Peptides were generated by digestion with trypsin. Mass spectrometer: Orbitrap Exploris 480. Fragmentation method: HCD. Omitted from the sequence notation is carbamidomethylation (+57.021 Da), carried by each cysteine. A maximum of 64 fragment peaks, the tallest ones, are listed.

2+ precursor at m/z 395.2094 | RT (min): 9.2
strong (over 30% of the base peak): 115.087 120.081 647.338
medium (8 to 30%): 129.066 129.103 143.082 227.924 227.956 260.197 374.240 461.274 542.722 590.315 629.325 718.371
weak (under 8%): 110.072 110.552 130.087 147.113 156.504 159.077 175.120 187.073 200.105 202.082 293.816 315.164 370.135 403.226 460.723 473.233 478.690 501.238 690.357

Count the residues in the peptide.
The peptide is 8 residues long.

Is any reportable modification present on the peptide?
None.

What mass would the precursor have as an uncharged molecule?
Taking the proton mass 1.00728 off the m/z and then multiplying by 2 gives 788.404 Da.

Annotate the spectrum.
647.338 [y6]; 115.087 [a2]; 143.082 [b2]; 461.274 [y4]; 718.371 [y7]; 129.103 [y1-H2O]; 590.315 [y5]; 629.325 [y6-H2O]; 374.240 [y3]; 129.066 [internal AG]; 260.197 [y2]; 202.082 [internal SN]; 159.077 [internal GE-CO]; 147.113 [y1]; 187.073 [internal GE]; 130.087 [y1-NH3]; 200.105 [b3]; 315.164 [y6-H2O++]

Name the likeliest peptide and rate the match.
AAGESNLK
Conf.: confident, 99%

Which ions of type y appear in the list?
y1, y2, y3, y4, y5, y6 and y7.